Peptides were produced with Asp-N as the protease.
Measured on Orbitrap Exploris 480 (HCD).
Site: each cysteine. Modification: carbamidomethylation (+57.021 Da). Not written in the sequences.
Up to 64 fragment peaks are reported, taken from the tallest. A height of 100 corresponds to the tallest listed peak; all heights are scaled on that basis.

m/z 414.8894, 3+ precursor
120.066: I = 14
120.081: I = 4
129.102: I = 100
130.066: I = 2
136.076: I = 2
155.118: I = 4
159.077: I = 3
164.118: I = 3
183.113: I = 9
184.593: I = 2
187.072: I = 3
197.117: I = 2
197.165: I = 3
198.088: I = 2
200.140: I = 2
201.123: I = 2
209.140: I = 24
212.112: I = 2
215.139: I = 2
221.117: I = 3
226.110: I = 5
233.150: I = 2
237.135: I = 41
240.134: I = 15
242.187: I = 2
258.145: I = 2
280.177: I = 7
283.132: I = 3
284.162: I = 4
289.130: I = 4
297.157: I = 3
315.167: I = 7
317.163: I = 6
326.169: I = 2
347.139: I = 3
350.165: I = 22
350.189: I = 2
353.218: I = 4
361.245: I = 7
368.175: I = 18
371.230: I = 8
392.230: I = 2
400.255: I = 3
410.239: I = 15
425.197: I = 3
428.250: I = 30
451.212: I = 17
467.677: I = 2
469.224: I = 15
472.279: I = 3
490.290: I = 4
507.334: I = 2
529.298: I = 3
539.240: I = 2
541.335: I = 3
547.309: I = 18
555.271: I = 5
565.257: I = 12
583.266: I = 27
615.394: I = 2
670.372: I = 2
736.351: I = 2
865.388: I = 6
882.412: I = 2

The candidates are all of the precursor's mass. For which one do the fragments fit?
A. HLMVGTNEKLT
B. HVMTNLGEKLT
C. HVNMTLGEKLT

Choice B, HVMTNLGEKLT. The b and y ion matches total 5 for A, 11 for B and 8 for C.

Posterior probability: 99%
Fragment assignments: 120.07 (y1), 159.08 (internal GE-CO), 184.59 (b3++), 187.07 (internal GE), 209.14 (a2), 215.14 (y2-H2O), 226.11 (b4-H2O++), 233.15 (y2), 237.14 (b2), 240.13 (internal EK-H2O), 242.19 (internal KL), 258.15 (internal EK), 283.13 (b5-H2O++), 297.16 (internal GEK-H2O), 315.17 (internal GEK), 347.14 (internal MTN), 350.17 (b3-H2O), 353.22 (internal EKL-H2O), 361.25 (y3), 368.18 (b3), 371.23 (internal EKL), 428.25 (internal LGEK), 451.21 (b4-H2O), 469.22 (b4), 472.28 (y4-H2O), 490.29 (y4), 529.30 (y5-H2O), 547.31 (y5), 555.27 (a5), 565.26 (b5-H2O), 583.27 (b5), 736.35 (b7-NH3), 865.39 (b8-NH3), 882.41 (b8)